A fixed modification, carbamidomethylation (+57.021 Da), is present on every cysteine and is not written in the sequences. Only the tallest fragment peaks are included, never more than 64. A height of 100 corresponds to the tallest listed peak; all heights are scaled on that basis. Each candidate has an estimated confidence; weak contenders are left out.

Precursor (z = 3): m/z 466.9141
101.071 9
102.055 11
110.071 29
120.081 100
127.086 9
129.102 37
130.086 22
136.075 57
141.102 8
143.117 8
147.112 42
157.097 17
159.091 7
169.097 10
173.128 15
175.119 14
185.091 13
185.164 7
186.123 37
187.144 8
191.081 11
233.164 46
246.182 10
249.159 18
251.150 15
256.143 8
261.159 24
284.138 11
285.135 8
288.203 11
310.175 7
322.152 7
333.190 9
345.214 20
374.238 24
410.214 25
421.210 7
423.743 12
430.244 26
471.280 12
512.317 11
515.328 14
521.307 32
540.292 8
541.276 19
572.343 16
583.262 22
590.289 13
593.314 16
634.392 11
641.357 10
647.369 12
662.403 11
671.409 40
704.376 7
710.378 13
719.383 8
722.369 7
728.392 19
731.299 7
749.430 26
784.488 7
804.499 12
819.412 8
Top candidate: NVDEHGLIFGAVK (probable)
Mods: none | Formula: C63H99N17O19 | Calculated monoisotopic mass: 1397.7303 Da | Bonds covered: 8 of 12 | From protein: Enoyl reductase (ER) domain-containing protein (100115336, A0A7M7G2E4) | Location: 304-316 | Organism: Nasonia vitripennis
What each peak is: [(102.055, "immonium E"), (110.071, "immonium H"), (120.081, "immonium F"), (129.102, "y1-H2O"), (130.086, "y1-NH3"), (147.112, "y1"), (186.123, "a2"), (246.182, "y2"), (261.159, "y5^2+"), (374.238, "y4"), (471.280, "y9^2+"), (521.307, "y5"), (593.314, "y11^2+"), (634.392, "y6"), (804.499, "y8")]

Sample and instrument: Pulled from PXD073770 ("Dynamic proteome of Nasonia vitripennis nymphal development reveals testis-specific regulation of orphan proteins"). Organism(s): Nasonia vitripennis. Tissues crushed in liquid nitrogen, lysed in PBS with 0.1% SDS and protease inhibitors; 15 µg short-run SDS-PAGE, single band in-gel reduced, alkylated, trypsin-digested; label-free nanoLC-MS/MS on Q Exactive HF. Protein cleavage by trypsin. Acquisition instrument: Q Exactive HF.